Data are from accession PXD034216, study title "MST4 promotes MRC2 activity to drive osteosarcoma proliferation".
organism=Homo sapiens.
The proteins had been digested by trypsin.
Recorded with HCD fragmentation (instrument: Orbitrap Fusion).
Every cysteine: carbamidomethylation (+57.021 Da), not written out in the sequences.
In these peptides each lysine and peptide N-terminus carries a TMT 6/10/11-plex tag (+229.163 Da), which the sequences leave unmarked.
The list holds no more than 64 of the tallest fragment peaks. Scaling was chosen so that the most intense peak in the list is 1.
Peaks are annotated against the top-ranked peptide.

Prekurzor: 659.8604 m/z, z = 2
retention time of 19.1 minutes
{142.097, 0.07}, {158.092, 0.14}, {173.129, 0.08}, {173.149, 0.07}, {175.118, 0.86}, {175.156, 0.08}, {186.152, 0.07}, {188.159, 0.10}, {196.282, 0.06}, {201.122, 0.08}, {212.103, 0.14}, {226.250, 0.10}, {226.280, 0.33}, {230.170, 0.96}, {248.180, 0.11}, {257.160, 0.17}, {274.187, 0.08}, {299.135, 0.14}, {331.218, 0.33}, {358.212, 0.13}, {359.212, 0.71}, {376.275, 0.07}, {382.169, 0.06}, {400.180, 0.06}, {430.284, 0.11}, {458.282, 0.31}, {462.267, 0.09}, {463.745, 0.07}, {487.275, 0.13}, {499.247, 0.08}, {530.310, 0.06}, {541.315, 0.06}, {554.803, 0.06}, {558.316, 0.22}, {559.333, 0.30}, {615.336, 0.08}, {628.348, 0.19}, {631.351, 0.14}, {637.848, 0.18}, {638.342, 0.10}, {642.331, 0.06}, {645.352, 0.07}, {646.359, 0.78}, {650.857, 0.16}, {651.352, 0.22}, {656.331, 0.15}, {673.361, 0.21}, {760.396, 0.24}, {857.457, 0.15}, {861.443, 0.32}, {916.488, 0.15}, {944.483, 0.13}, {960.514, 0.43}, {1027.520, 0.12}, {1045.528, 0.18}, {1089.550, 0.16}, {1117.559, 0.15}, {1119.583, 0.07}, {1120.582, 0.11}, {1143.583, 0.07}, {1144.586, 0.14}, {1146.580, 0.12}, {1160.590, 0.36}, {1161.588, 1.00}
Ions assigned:
  158.09 y1-NH3
  173.13 int(VT-CO)
  175.12 y1
  201.12 int(VT)
  212.10 int(PN)
  230.17 whole tag
  257.16 y2-NH3
  274.19 y2
  299.14 int(SPN)
  331.22 a1
  358.21 y3-NH3
  359.21 b1
  400.18 int(TSPN)
  430.28 a2
  458.28 b2
  462.27 y4
  499.25 int(PNSTV)
  541.32 b3-H2O
  559.33 b3
  628.35 b4-H2O
  646.36 b4
  650.86 parent-H2O^2
  651.35 parent-NH3^2
  656.33 y6-NH3
  673.36 y6
  760.40 y7
  857.46 b6
  861.44 y8
  916.49 a7
  944.48 b7
  960.51 y9
  1027.52 b8-H2O
  1045.53 b8
  1144.59 b9
Peptide matches: {"EVTSPNSTVR": "very high, 99%"}
Modifications: only the fixed ones; Theoretical neutral mass: 1317.7091 Da; Share of listed intensity explained: 66%; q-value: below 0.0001; Source protein: Transformation/transcription domain-associated protein (TRRAP, Q9Y4A5); Location: 1248-1257; Measured neutral mass: 1317.706 Da